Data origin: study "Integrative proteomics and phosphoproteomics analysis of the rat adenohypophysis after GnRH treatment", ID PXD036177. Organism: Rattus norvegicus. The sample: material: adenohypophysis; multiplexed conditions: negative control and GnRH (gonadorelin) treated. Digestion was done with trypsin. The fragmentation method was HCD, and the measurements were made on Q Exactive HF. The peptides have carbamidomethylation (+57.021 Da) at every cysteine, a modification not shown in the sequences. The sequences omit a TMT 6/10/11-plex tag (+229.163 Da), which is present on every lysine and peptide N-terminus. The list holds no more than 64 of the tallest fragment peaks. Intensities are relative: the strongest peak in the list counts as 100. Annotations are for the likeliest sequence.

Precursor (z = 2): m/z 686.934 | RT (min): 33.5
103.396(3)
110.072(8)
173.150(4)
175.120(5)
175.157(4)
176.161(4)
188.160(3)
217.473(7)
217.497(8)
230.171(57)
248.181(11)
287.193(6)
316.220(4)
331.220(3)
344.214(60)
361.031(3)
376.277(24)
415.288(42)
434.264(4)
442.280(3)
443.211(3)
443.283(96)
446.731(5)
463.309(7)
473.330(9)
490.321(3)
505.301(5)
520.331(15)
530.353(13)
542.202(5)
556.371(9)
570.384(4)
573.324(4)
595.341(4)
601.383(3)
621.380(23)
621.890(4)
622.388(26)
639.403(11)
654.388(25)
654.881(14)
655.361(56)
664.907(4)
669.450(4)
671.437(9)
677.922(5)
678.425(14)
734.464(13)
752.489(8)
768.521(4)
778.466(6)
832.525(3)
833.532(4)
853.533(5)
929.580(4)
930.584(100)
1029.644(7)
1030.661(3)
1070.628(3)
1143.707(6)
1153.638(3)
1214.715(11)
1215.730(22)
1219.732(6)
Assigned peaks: 376.277 y1, 463.309 y2, 520.331 y3, 621.380 y4, 734.464 y5, 833.532 y6, 930.584 y7, 1029.644 y8, 344.214 b1, 443.283 b2, 639.403 b4, 752.489 b5, 853.533 b6, 316.220 a1, 415.288 a2, 677.922 precursor-H2O²⁺, 678.425 precursor-NH3²⁺, 230.171 whole tag
Putative peptide: NVPVITGSK (99%)
Mods: only the fixed ones
Elemental formula: C56[13C]8H111N13[15N]2O17
Monoisotopic mass: 1371.8491 Da
Intensity explained: 58%
Bonds covered: 8 of 8
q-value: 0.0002
Protein match: Prohibitin 1 (Phb1, P67779)
Protein positions: 75-83